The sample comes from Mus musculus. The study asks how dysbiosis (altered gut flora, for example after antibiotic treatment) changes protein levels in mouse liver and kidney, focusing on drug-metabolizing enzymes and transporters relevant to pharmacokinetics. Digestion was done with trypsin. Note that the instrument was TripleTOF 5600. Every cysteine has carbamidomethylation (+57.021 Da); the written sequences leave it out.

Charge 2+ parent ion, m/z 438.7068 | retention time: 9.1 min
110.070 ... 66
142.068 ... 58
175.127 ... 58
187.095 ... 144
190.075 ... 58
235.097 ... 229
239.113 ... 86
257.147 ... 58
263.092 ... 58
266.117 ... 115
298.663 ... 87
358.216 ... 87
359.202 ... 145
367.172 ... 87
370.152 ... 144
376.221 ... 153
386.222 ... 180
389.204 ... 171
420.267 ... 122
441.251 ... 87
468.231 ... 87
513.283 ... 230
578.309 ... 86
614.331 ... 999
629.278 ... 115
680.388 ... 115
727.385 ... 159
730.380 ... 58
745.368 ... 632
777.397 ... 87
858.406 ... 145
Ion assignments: y3 = 376.221 | y4 = 513.283 | y4²⁺ = 257.147 | y5 = 614.331 | y6 = 745.368 | b2 = 263.092 | y3-H2O = 358.216 | y3-NH3 = 359.202 | y5-H2O²⁺ = 298.663 | a2 = 235.097 | Imm-H = 110.070
Putative IDs:
- MMTHQTK, 0.95
Modifications: none; Molecular formula: C35H61N11O11S2; Matched intensity: 56%; Neutral mass: 875.399 Da; Order taken from the database: Q5-K7